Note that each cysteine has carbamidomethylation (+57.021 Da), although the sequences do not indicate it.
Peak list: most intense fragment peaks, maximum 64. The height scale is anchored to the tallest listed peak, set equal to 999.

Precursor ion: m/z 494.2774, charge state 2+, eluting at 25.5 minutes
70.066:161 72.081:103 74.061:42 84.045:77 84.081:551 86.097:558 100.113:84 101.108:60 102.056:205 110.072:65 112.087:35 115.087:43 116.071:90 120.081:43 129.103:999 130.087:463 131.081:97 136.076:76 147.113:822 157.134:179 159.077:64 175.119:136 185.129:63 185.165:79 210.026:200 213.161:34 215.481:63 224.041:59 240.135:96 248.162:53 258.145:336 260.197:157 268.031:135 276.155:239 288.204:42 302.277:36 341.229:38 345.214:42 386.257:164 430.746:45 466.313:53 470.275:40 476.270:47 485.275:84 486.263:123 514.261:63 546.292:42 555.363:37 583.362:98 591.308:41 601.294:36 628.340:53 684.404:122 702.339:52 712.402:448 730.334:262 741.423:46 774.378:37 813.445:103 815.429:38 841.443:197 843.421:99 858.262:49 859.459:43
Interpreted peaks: 84.05 is immonium E-H2O | 84.08 is immonium K-NH3 | 86.10 is immonium L/I | 101.11 is immonium K | 102.06 is immonium E | 112.09 is immonium R-NH3 | 129.10 is y1-H2O | 130.09 is y1-NH3 | 147.11 is y1 | 157.13 is a2 | 185.13 is b2 | 258.15 is y2-H2O | 276.16 is y2 | 341.23 is b3 | 470.28 is b4 | 485.28 is precursor-H2O++ | 555.36 is a5 | 583.36 is b5 | 684.40 is a6 | 712.40 is b6 | 813.45 is a7 | 841.44 is b7
Top candidate: AIRELEEK (99%)
PTMs: none | Chemical formula: C42H74N12O15 | Share of listed intensity explained: 64% | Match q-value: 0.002 | From protein: 40S ribosomal protein S25 (Esi_0090_0028, D8LTW6) | Position in protein: 80-87 | Species: Ectocarpus siliculosus | Measured neutral mass: 986.540 Da

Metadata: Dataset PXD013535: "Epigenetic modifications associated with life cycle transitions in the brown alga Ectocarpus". Derived from Ectocarpus siliculosus. Sample details: strain: Ec32; material: histones from isolated nuclei; extract: acid-extracted histones, SDS-PAGE gel band, protease digest. Digestion: trypsin. Instrument = Q Exactive HF-X; fragmentation = HCD.